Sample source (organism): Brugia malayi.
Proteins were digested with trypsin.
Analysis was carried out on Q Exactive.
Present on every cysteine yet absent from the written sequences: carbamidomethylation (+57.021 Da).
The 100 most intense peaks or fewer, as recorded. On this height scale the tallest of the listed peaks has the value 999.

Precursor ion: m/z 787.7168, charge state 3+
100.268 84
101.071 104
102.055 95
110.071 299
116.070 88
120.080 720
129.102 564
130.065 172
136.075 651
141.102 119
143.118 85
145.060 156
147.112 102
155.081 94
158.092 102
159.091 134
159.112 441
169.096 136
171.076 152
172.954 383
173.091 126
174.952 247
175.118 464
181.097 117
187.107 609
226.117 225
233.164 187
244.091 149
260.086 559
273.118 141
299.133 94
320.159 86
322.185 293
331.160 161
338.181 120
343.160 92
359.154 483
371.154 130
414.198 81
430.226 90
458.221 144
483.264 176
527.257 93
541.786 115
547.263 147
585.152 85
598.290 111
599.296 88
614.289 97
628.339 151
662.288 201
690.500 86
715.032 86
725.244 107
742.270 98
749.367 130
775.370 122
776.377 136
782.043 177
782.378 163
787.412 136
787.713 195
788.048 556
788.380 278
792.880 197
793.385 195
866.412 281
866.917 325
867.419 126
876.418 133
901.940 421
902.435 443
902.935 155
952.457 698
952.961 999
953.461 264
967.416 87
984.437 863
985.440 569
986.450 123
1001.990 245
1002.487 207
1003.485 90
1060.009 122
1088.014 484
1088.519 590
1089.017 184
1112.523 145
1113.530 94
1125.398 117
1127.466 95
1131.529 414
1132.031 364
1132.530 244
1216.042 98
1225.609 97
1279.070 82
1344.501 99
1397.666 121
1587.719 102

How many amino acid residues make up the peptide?
Its length is 22 residues.

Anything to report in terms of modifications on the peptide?
No reportable modification.

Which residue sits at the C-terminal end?
Arginine, i.e. R.

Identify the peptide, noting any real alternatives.
VSGDVTAFSTNGLKPGSEYEFR, 99%

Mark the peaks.
m/z 102.055: imm E
m/z 120.080: imm F
m/z 136.075: imm Y
m/z 145.060: int. SG
m/z 155.081: int. PG
m/z 158.092: y1-NH3
m/z 159.112: a2
m/z 169.096: b2-H2O
m/z 173.091: int. TA
m/z 175.118: y1
m/z 187.107: b2
m/z 226.117: y3 2+
m/z 260.086: int. SGD
m/z 273.118: int. TNG
m/z 299.133: y4-NH3 2+
m/z 320.159: int. TAF
m/z 322.185: y2
m/z 331.160: a4
m/z 359.154: b4
m/z 371.154: int. PGSE
m/z 430.226: a5
m/z 458.221: b5
m/z 614.289: y4
m/z 749.367: y13 2+
m/z 782.043: p-NH3 3+
m/z 782.378: p-NH3 3+ M+1
m/z 787.713: p 3+
m/z 792.880: y14 2+
m/z 793.385: y14 2+ M+1
m/z 866.412: y15 2+
m/z 866.917: y15 2+ M+1
m/z 867.419: y15 2+ M+2
m/z 901.940: y16 2+
m/z 902.435: y16 2+ M+1
m/z 902.935: y16 2+ M+2
m/z 952.457: y17 2+
m/z 952.961: y17 2+ M+1
m/z 953.461: y17 2+ M+2
m/z 967.416: y8-NH3
m/z 984.437: y8
m/z 985.440: y8 M+1
m/z 986.450: y8 M+2
m/z 1001.990: y18 2+
m/z 1002.487: y18 2+ M+1
m/z 1088.014: y20 2+
m/z 1088.519: y20 2+ M+1
m/z 1089.017: y20 2+ M+2
m/z 1112.523: y9
m/z 1113.530: y9 M+1
m/z 1131.529: y21 2+
m/z 1132.031: y21 2+ M+1
m/z 1132.530: y21 2+ M+2
m/z 1225.609: y10

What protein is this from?
non-specific serine/threonine protein kinase (bma-unc-22, A0A0K0JSP5), residues 3705 to 3726.

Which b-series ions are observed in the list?
b2, b4 and b5.

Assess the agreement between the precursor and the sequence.
Error in ppm: 0.0 (calculated m/z 787.7168).

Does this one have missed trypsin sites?
There are none.